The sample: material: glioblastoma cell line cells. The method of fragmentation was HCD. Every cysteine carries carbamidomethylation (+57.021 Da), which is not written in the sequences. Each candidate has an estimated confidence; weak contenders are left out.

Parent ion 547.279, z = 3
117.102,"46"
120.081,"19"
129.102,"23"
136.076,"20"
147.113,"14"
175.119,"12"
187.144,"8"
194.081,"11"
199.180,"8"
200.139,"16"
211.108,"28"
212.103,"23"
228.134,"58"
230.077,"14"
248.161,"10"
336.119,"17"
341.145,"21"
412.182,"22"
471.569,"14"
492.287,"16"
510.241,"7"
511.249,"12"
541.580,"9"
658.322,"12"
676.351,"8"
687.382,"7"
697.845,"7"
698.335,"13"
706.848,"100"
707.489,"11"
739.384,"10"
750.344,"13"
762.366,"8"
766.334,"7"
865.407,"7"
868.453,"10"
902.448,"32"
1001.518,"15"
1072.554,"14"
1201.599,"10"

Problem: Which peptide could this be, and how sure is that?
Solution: VQPNEAVYTKMMTK
Probability correct: 0.99

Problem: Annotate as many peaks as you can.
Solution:
- y1-H2O, 129.102
- imm(Y), 136.076
- y1, 147.113
- a2, 200.139
- b2-NH3, 211.108
- PN internal, 212.103
- b2, 228.134
- y2, 248.161
- PNE internal, 341.145
- PNEA internal, 412.182
- y12^3, 471.569
- y4, 510.241
- PNEAV internal, 511.249
- y11^2, 658.322
- y12-H2O^2, 697.845
- y12-NH3^2, 698.335
- y12^2, 706.848
- y6, 739.384
- y13-NH3^2, 762.366
- y7, 902.448
- y8, 1001.518
- y9, 1072.554
- y10, 1201.599